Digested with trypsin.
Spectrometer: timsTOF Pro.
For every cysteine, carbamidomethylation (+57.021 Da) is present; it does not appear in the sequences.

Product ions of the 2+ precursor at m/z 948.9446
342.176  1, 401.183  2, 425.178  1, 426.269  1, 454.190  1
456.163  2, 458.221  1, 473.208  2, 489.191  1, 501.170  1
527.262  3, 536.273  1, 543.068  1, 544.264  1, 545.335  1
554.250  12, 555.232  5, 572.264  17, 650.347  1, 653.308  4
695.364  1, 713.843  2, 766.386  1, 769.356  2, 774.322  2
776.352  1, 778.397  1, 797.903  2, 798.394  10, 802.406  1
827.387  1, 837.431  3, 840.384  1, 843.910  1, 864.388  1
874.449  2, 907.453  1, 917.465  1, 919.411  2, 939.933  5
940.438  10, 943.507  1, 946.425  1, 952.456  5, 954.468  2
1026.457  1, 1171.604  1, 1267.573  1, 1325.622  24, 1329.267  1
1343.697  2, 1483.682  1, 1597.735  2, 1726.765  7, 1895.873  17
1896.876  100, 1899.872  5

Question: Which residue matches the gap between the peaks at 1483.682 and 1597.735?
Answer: The residue mass of asparagine (N) is 114.043, which matches the gap of 114.053.

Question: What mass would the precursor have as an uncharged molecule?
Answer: Subtract 1.00728 from the m/z and multiply the result by 2: 1895.875 Da.

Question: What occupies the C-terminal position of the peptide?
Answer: Residue: lysine (K).

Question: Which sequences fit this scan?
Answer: AVENGTPEFDALVEDYK [99%]

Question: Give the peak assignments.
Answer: 1896.876 (p), 1325.622 (y11), 572.264 (b6), 554.250 (y4), 940.438 (p-NH3++), 1726.765 (y15), 555.232 (b6-NH3), 939.933 (p-H2O++), 952.456 (y8), 653.308 (y5), 837.431 (y7), 713.843 (y12++), 1597.735 (y14), 1483.682 (y13), 766.386 (y6), 454.190 (b5-NH3)

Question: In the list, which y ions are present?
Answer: y4, y5, y6, y7, y8, y11, y12, y13, y14 and y15.

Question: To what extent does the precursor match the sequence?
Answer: Compared with the calculated m/z (948.9467), the error amounts to -2.2 ppm.

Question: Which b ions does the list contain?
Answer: b6.